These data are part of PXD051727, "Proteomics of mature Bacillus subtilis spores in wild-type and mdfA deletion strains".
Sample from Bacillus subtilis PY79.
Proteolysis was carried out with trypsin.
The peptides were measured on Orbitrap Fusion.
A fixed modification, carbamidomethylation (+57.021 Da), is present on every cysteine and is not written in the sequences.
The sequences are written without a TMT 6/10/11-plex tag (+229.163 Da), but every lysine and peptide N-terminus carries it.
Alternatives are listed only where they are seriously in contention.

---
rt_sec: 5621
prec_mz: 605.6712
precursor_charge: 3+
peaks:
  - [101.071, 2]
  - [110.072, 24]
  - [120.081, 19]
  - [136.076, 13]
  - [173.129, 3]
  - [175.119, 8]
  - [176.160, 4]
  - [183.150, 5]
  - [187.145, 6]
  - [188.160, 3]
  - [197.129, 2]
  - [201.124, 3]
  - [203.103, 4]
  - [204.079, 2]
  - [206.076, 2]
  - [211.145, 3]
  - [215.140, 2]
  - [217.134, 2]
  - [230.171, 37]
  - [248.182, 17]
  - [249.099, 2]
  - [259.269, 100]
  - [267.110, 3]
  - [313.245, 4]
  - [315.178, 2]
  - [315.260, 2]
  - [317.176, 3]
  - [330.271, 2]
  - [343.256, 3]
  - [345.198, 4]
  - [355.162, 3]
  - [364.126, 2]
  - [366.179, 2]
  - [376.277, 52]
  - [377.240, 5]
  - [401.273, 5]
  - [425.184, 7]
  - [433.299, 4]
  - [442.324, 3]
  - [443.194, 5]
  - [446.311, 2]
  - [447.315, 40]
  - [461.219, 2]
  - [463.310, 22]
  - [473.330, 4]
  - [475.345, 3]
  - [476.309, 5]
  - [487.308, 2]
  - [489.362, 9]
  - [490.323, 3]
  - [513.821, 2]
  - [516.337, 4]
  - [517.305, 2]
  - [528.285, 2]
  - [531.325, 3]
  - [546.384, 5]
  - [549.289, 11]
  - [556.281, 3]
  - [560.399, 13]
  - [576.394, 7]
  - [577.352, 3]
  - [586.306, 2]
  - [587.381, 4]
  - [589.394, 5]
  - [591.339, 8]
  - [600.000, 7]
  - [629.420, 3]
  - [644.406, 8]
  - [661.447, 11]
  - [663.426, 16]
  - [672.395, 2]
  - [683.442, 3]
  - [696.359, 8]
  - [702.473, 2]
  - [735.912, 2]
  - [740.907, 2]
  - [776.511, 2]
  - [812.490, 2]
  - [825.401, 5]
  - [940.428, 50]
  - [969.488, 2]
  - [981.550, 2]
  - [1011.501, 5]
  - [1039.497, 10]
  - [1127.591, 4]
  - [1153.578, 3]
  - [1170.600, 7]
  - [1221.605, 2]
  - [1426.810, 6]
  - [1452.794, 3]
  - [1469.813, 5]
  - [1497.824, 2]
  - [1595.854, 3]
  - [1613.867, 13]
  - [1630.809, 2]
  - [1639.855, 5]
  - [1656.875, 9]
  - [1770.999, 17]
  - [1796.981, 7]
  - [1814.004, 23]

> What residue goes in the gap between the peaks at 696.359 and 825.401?
The spacing comes out at 129.042. That corresponds to glutamate (E), residue mass 129.043.

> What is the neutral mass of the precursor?
Mass (neutral) 1813.992 Da, computed as (m/z − 1.00728) × 3.

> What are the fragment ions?
y1 (376.277), y2 (463.310), y3 (576.394), y4 (663.426), y5 (776.511), b1 (377.240), b3 (549.289), b4 (696.359), b5 (825.401), b6 (940.428), b7 (1039.497), b9-H2O (1221.605), a7 (1011.501), precursor-NH3^3 (600.000), immonium F (120.081), cleaved tag (230.171)

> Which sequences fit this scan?
FGDFEDVISLSK, 0.99

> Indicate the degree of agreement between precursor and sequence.
Using the theoretical m/z of 605.6695, one obtains an error of +2.8 ppm.

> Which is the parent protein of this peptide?
Adapter protein MecA 1 (mecA, P37958), residues 133 to 144.

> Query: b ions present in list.
b1, b3, b4, b5, b6 and b7.

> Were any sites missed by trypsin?
No.